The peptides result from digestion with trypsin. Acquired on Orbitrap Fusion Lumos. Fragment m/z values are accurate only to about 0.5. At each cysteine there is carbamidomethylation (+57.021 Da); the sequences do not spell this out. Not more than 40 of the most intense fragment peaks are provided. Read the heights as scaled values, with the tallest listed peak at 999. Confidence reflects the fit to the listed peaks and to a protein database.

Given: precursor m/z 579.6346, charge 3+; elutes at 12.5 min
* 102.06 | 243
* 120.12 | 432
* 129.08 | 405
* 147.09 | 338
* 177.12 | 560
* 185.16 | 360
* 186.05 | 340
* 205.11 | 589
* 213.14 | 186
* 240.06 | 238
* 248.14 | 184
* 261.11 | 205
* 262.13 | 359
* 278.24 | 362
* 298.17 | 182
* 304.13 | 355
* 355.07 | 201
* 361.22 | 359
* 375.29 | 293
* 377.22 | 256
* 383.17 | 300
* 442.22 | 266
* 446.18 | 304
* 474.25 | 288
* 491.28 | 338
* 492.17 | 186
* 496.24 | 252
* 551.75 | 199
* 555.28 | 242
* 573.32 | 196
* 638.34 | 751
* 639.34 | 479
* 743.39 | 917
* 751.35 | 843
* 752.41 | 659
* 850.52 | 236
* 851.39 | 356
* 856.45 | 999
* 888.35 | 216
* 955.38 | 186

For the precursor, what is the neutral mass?
It is 1735.882 Da, since (m/z − 1.00728) × 3 gives that value.

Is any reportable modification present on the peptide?
No, none to report.

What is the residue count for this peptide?
It has 15 residues.

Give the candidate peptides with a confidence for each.
EKDSLGQEVLFNVMK [99%]

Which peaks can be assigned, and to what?
y_6 751.35; y_5 638.34; Imm-F 120.12; y_1-H2O 129.08; y_2 278.24; y_4 491.28; y_1 147.09; y_4-NH3 474.25; b_4-H2O 442.22; y_3 377.22; a_1 102.06; b_5-H2O 555.28; b_2-H2O 240.06; y_7 850.52; y_2-NH3 261.11; b_3-H2O 355.07; b_5 573.32